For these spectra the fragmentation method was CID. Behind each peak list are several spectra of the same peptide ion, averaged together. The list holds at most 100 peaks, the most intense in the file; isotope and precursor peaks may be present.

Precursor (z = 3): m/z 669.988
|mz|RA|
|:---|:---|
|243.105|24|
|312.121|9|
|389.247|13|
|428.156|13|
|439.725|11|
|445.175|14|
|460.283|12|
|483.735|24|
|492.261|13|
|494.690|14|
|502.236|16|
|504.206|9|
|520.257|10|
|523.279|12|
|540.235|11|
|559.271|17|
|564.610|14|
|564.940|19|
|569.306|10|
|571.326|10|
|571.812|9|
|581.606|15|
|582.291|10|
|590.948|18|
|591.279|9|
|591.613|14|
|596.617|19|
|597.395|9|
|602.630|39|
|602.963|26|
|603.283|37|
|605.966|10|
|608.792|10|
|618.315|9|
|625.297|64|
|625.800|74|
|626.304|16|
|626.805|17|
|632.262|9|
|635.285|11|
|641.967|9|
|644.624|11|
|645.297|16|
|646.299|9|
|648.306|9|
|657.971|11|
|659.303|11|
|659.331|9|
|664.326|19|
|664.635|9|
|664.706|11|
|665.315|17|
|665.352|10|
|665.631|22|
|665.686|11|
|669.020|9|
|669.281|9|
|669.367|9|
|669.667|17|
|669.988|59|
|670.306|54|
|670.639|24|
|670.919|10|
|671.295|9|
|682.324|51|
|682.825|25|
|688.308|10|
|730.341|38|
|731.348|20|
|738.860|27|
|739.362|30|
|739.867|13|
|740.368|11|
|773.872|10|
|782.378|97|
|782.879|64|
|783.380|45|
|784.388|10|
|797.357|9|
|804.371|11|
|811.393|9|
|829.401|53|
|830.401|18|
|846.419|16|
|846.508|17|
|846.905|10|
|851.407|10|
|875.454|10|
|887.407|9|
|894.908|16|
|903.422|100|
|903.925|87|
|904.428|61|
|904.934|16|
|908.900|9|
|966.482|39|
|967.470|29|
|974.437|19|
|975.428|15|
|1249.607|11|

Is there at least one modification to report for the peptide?
The answer is no.

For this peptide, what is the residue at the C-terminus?
It is arginine (R).

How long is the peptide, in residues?
Its length is 17 residues.

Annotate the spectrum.
730.341	y6
829.401	y7
966.482	y8
483.735	y8^2+
1249.607	y10
625.297	y10^2+
682.324	y11^2+
738.860	y12^2+
782.378	y13^2+
846.419	y14^2+
564.610	y14^3+
903.422	y15^2+
646.299	y16^3+
445.175	b4
645.297	b6
811.393	y7-18
773.872	y13-17^2+
894.908	y15-17^2+
428.156	b4-17
908.900	b16-17^2+
669.988	precursor^3+
243.105	int. NQ
520.257	int. PWHV
564.940	y14^3+ iso1
625.800	y10^2+ iso1
626.304	y10^2+ iso2
626.805	y10^2+ iso3
682.825	y11^2+ iso1
731.348	y6 iso1
739.362	y12^2+ iso1
739.867	y12^2+ iso2
740.368	y12^2+ iso3
782.879	y13^2+ iso1
783.380	y13^2+ iso2
830.401	y7 iso1
903.925	y15^2+ iso1
904.428	y15^2+ iso2
904.934	y15^2+ iso3
967.470	y8 iso1

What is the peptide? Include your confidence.
AMNQSLNPWHVSFSYAR [confident, 99%]